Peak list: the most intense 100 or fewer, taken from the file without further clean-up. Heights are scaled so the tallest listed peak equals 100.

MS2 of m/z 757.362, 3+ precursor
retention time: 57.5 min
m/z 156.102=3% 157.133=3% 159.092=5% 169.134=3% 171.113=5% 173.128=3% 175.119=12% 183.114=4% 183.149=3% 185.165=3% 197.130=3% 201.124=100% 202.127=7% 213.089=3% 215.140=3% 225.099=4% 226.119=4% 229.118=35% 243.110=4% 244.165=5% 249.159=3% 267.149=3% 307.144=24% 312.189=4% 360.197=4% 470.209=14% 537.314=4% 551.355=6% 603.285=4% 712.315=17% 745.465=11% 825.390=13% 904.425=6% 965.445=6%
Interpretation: DILGAFSHSEM[+15.9949]QLINQYC[+57.0215]K (90%)
Modified residues: oxidation on M11 and carbamidomethylation on C18
Elemental formula: C98H152N26O32S2
Explained intensity: 68%
Bond coverage: 5 of 18
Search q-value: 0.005
Protein match: Semaphorin-3C (Sema3c, Q62181)
Protein positions: 692-710
Species: Mus musculus
Observed mass: 2269.064 Da
Stretches of unproven order: D1-I2, L3-L13, N15-Q16, C18-K19
Ions assigned:
171.113 internal LG
201.124 a(2)
202.127 a(2) M+1
225.099 internal SH
229.118 b(2)
243.110 internal NQ
307.144 y(2)
470.209 y(3)
712.315 y(5)
825.390 y(6)

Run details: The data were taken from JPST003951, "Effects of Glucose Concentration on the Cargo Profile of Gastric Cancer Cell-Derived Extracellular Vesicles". Organism(s): Mus musculus. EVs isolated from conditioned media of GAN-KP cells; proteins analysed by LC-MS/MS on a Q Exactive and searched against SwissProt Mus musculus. Experimental condition: strain: GAN-KP gastric cancer cells; material: extracellular vesicles from conditioned medium. For digestion, trypsin was used. Instrument = Q Exactive.